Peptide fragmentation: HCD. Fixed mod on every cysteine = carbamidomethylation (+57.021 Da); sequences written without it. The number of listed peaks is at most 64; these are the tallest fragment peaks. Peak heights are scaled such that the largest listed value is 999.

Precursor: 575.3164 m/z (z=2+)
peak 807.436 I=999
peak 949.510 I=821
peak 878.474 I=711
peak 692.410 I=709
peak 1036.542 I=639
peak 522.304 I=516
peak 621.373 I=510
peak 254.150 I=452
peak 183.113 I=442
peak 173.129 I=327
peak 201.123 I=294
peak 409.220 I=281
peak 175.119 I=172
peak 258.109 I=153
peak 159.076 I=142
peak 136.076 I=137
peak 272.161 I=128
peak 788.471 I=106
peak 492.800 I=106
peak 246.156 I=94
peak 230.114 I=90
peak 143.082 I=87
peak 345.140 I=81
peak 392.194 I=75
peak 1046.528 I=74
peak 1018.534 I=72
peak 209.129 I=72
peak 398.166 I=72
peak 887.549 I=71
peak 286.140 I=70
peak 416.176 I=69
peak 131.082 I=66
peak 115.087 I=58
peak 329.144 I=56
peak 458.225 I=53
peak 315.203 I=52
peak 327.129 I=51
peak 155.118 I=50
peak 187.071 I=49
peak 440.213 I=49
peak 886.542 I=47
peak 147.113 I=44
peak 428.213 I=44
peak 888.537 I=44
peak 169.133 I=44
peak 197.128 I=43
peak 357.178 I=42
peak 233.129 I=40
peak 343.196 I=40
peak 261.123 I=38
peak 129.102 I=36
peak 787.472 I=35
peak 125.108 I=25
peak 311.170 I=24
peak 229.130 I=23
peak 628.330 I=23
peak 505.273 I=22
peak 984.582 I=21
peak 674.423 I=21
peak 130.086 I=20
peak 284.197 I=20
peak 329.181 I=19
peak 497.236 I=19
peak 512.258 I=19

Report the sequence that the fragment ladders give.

The neutral mass of the precursor (m/z 575.3164, 2+) is 1148.618 Da.

y ladder (C-terminus first), start = water + proton (19.018):
y1 175.119: +156.101 = R
y2 246.156: +71.037 = A
y3 409.220: +163.064 = Y
y4 522.304: +113.084 = L/I
y5 621.373: +99.069 = V
y6 692.410: +71.037 = A
y7 807.436: +115.026 = D
y8 878.474: +71.038 = A
y9 949.510: +71.036 = A
y10 1036.542: +87.032 = S
MH+ - last y ion: 113.08 = L/I

b series, N-terminal end first, starting from the mass of a proton (1.007):
b2 201.123: +200.116 = a gap that may be L/I + S, or T + V (this step gives no order)
b3 272.161: +71.038 = A
b4 343.196: +71.035 = A
b5 458.225: +115.029 = D
b7 628.330: +170.105 = a gap that may be A + V, or G + L/I (this step gives no order)

The peptide LSAADAVLYAR is the match, with a theoretical mass of 1148.619 Da. Caveat: nothing in these steps tells L from I.

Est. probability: 0.99
What each peak is:
- 115.09: int. AA-CO
- 131.08: int. SA-CO
- 136.08: imm Y
- 143.08: int. AA
- 159.08: int. SA
- 173.13: a2+
- 175.12: y1+
- 183.11: b2-H2O+
- 187.07: int. AD
- 201.12: b2+
- 229.13: y2-NH3+
- 230.11: int. SAA
- 246.16: y2+
- 254.15: b3-H2O+
- 258.11: int. AAD
- 272.16: b3+
- 284.20: int. AVL
- 286.14: int. DAV
- 315.20: a4+
- 329.14: int. AADA
- 343.20: b4+
- 345.14: int. SAAD
- 357.18: int. ADAV
- 392.19: y3-NH3+
- 409.22: y3+
- 440.21: b5-H2O+
- 458.23: b5+
- 505.27: y4-NH3+
- 522.30: y4+
- 621.37: y5+
- 628.33: b7+
- 692.41: y6+
- 807.44: y7+
- 878.47: y8+
- 949.51: y9+
- 1018.53: y10-H2O+
- 1036.54: y10+